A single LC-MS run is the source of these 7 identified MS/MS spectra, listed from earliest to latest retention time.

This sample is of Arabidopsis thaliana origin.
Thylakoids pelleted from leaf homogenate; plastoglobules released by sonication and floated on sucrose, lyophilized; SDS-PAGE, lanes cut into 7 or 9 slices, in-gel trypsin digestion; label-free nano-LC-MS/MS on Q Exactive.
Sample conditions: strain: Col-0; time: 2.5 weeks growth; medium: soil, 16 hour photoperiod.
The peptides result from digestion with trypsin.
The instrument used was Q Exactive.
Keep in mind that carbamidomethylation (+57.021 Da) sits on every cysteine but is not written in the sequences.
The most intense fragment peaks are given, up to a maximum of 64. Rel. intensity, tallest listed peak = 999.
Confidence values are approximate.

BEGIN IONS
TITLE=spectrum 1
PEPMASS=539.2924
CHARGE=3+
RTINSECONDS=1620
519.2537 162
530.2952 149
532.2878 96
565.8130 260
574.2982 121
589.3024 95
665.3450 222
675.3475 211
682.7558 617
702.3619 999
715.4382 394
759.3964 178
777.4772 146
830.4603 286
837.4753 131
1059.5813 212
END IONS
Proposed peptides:
1. VLGSEATQDPTKLEK, strong, 90%
Intensity explained: 52%; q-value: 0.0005
Annotation: [(530.2952, "y9^2"), (565.8130, "y10^2"), (665.3450, "y12-17^2"), (702.3619, "y13^2"), (715.4382, "y6"), (1059.5813, "y9")]

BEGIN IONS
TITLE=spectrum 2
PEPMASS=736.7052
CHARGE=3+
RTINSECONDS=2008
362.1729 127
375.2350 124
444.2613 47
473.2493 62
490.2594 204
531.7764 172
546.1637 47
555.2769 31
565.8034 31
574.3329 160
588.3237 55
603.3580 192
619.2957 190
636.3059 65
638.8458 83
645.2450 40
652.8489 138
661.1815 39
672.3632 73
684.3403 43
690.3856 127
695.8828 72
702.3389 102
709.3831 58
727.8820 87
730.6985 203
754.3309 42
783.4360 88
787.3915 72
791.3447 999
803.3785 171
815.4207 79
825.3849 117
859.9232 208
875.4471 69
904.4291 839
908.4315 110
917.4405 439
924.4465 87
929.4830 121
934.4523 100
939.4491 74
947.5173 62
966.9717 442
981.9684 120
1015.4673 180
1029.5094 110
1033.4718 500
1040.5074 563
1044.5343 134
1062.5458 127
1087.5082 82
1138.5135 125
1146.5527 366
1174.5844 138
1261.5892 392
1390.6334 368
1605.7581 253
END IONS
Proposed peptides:
1. KFVDISKEDLELGDEDEVK, very strong, 99%
Intensity explained: 78%; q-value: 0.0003
Annotation: [(362.1729, "internal-FVD"), (375.2350, "b3"), (490.2594, "b4"), (531.7764, "b9^2"), (588.3237, "b10^2"), (603.3580, "b5"), (619.2957, "y5"), (652.8489, "b11^2"), (672.3632, "b6-18"), (690.3856, "b6"), (709.3831, "b12^2"), (730.6985, "p-18^3"), (791.3447, "y7"), (803.3785, "y14^2"), (859.9232, "b15^2"), (904.4291, "y8"), (908.4315, "b16-18^2"), (917.4405, "b16^2"), (947.5173, "b8"), (966.9717, "y17^2"), (981.9684, "b17^2"), (1015.4673, "y9-18"), (1033.4718, "y9"), (1040.5074, "y18^2"), (1044.5343, "b9-18"), (1062.5458, "b9"), (1146.5527, "y10"), (1261.5892, "y11"), (1390.6334, "y12"), (1605.7581, "y14")]

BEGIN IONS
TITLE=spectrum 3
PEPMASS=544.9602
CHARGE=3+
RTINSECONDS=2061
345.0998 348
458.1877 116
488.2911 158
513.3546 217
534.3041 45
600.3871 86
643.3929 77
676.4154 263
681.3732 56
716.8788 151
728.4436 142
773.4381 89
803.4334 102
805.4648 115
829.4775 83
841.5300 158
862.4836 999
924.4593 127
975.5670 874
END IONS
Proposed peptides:
1. SIDNDILGEYPIKR, strong, 90%
Intensity explained: 69%; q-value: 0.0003
Annotation: [(458.1877, "internal-IDND"), (488.2911, "y8^2"), (513.3546, "y4"), (676.4154, "y5"), (716.8788, "y12^2"), (805.4648, "y6"), (862.4836, "y7"), (975.5670, "y8")]

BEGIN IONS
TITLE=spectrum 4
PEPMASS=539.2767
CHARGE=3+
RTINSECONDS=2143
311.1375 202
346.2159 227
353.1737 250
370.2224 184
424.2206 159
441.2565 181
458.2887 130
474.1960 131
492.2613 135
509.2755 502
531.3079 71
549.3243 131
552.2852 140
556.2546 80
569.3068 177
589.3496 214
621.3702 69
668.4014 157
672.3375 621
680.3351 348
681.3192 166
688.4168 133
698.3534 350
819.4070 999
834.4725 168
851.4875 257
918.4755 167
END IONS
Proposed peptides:
1. QLQAQEVFYYAQK, strong, 90%
Intensity explained: 60%; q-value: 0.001
Annotation: [(311.1375, "internal-FY"), (424.2206, "b4-17"), (509.2755, "y4"), (552.2852, "b5-17"), (569.3068, "b5"), (672.3375, "y5"), (680.3351, "b6-18"), (681.3192, "b6-17"), (698.3534, "b6"), (819.4070, "y6"), (918.4755, "y7")]

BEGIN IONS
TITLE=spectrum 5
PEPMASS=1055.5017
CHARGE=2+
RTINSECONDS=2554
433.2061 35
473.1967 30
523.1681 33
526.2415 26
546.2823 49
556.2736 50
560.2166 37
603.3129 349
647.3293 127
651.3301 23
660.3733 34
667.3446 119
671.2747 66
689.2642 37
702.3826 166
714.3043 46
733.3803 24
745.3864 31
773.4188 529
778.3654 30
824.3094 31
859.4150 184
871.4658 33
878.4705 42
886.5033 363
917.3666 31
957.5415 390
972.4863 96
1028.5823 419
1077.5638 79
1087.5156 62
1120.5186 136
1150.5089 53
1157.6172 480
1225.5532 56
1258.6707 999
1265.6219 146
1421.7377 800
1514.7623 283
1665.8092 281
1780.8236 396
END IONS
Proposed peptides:
1. SEIDDEYTEAAIAVGLEER, very strong, 99%
Intensity explained: 74%; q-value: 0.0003
Annotation: [(433.2061, "y3"), (523.1681, "internal-DDEY"), (546.2823, "y4"), (560.2166, "b5"), (603.3129, "y5"), (689.2642, "b6"), (702.3826, "y6"), (773.4188, "y7"), (886.5033, "y8"), (957.5415, "y9"), (1028.5823, "y10"), (1157.6172, "y11"), (1258.6707, "y12"), (1421.7377, "y13"), (1665.8092, "y15"), (1780.8236, "y16")]

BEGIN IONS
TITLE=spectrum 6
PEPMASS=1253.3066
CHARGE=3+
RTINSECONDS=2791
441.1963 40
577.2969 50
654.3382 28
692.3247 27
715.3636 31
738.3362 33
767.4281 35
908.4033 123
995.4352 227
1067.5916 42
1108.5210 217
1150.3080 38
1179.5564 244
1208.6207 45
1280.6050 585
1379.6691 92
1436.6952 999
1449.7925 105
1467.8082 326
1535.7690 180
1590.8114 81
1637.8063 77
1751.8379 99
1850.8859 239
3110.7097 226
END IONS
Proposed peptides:
1. LKPEEAVQATLSSLPDEVVDTVGVTALSSEDSVSER, strong, 90%
Intensity explained: 86%; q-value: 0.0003
Annotation: [(577.2969, "y5"), (692.3247, "y6"), (767.4281, "b7"), (908.4033, "y8"), (995.4352, "y9"), (1067.5916, "b10"), (1108.5210, "y10"), (1179.5564, "y11"), (1280.6050, "y12"), (1379.6691, "y13"), (1436.6952, "y14"), (1449.7925, "b14-18"), (1467.8082, "b14"), (1535.7690, "y15"), (1751.8379, "y17"), (1850.8859, "y18")]

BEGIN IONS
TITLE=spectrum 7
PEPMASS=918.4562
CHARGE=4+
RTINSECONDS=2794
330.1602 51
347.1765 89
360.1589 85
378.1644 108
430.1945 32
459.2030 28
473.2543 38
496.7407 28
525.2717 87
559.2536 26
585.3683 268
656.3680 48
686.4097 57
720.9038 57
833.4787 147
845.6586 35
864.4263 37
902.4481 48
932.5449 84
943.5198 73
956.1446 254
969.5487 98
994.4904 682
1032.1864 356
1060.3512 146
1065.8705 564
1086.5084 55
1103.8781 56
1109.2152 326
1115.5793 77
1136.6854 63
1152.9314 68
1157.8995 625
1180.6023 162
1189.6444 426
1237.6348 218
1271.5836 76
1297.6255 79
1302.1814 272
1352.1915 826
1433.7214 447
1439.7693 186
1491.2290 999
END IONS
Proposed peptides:
1. AQFETIDYTEDEYQKELQHIEQVFTPLVEK, strong, 90%
Intensity explained: 75%; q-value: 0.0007
Annotation: [(347.1765, "b3"), (360.1589, "internal-FET-18"), (378.1644, "internal-FET"), (559.2536, "b5-18"), (585.3683, "y5"), (686.4097, "y6"), (833.4787, "y7"), (932.5449, "y8"), (956.1446, "y23^3"), (969.5487, "y16^2"), (994.4904, "y24^3"), (1032.1864, "y25^3"), (1065.8705, "y26^3"), (1157.8995, "y28^3"), (1189.6444, "y10"), (1352.1915, "y22^2"), (1433.7214, "y23^2"), (1439.7693, "y12"), (1491.2290, "y24^2")]